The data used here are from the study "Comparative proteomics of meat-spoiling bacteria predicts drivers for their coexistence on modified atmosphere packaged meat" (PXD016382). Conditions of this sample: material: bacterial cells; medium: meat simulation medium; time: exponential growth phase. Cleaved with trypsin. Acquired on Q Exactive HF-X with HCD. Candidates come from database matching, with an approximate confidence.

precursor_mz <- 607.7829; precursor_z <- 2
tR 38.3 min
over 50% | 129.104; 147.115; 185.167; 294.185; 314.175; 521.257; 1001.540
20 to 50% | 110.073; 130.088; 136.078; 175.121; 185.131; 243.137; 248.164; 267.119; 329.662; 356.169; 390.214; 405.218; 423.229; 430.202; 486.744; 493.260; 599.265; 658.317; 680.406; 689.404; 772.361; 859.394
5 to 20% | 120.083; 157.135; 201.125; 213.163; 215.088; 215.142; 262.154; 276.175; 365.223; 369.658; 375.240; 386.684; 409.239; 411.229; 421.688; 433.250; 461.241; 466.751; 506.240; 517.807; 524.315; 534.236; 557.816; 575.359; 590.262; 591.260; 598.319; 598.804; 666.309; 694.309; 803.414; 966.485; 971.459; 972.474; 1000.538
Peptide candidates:
#1 C[Pyro-carbamidomethyl]VLSNHMSQR (75%)
Annotation:
110.073: immonium H
175.121: y(1)
215.088: a(2)
329.662: y(5)++
356.169: b(3)
386.684: y(6)++
390.214: y(3)
421.688: y(7)-NH3++
430.202: y(7)++
486.744: y(8)++
521.257: y(4)
599.265: parent-NH3++
658.317: y(5)
666.309: a(6)
694.309: b(6)
772.361: y(6)
859.394: y(7)
972.474: y(8)